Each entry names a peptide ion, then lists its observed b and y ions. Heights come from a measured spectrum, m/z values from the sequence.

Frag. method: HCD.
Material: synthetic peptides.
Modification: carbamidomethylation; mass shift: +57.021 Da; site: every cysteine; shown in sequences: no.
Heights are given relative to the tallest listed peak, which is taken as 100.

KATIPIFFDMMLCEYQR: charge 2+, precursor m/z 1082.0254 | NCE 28
175.119;5 "y1"
200.139;12 "b2"
301.187;10 "b3"
303.178;3 "y2"
414.271;100 "b4"
466.241;7 "y3"
511.324;3 "b5"
595.283;4 "y4"
624.408;11 "b6"
755.314;10 "y5"
770.325;1 "y11²⁺"
771.476;10 "b7"
868.398;9 "y6"
875.393;29 "y13²⁺"
918.545;5 "b8"
931.936;6 "y14²⁺"
982.459;1 "y15²⁺"
999.439;6 "y7"
1017.978;1 "y16²⁺"
1033.572;9 "b9"
1130.479;21 "y8"
1164.612;2 "b10"
1245.506;14 "y9"
1295.653;2 "b11"
1392.574;15 "y10"
1408.737;1 "b12"
1539.643;14 "y11"
1652.727;3 "y12"
1749.780;56 "y13"
1862.864;1 "y14"
1963.911;1 "y15"

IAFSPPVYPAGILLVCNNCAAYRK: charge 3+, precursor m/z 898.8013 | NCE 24
147.113;2 "y1"
185.128;18 "b2"
332.197;15 "b3"
419.229;15 "b4"
516.282;4 "b5"
578.753;2 "y9²⁺"
875.466;4 "b8"
882.425;4 "y7"
910.469;17 "y16²⁺"
992.001;10 "y17²⁺"
1090.061;37 "y19²⁺"
1138.588;100 "y20²⁺"
1182.104;17 "y21²⁺"
1255.638;10 "y22²⁺"
1291.156;4 "y23²⁺"

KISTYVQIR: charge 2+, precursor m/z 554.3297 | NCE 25
175.119;3 "y1"
242.186;14 "b2"
288.203;1 "y2"
329.218;3 "b3"
416.262;3 "y3"
430.266;2 "b4"
490.282;1 "y8²⁺"
515.330;8 "y4"
593.329;3 "b5"
678.393;8 "y5"
692.398;1 "b6"
779.441;11 "y6"
820.456;1 "b7"
866.473;100 "y7"
933.540;2 "b8"
979.557;39 "y8"

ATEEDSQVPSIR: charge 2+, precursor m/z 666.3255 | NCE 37
173.092;9 "b2"
175.119;21 "y1"
288.203;2 "y2"
302.135;3 "b3"
375.235;5 "y3"
431.177;2 "b4"
472.288;100 "y4"
546.204;2 "b5"
571.356;24 "y5"
633.236;1 "b6"
699.415;10 "y6"
761.295;1 "b7"
786.447;35 "y7"
901.474;27 "y8"
1030.516;20 "y9"
1159.559;11 "y10"

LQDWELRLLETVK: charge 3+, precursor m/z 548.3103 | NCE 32
147.113;15 "y1"
242.150;12 "b2"
246.181;5 "y2"
347.229;8 "y3"
357.177;4 "b3"
429.774;1 "y7²⁺"
471.246;1 "b7²⁺"
476.271;3 "y4"
486.316;9 "y8²⁺"
550.837;6 "y9²⁺"
589.356;1 "y5"
643.877;29 "y10²⁺"
701.390;100 "y11²⁺"
765.420;44 "y12²⁺"
858.541;1 "y7"
941.484;1 "b7"
971.625;1 "y8"
1054.568;1 "b8"
1100.667;1 "y9"

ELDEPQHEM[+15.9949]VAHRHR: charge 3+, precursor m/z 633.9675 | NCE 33
175.119;22 "y1"
243.134;7 "b2"
312.178;6 "y2"
358.161;6 "b3"
388.225;3 "y6²⁺"
461.743;5 "y7²⁺"
487.203;3 "b4"
526.264;11 "y8²⁺"
594.794;26 "y9²⁺"
658.823;10 "y10²⁺"
707.349;100 "y11²⁺"
771.871;22 "y12²⁺"
829.384;54 "y13²⁺"
863.392;3 "b14²⁺"
885.926;4 "y14²⁺"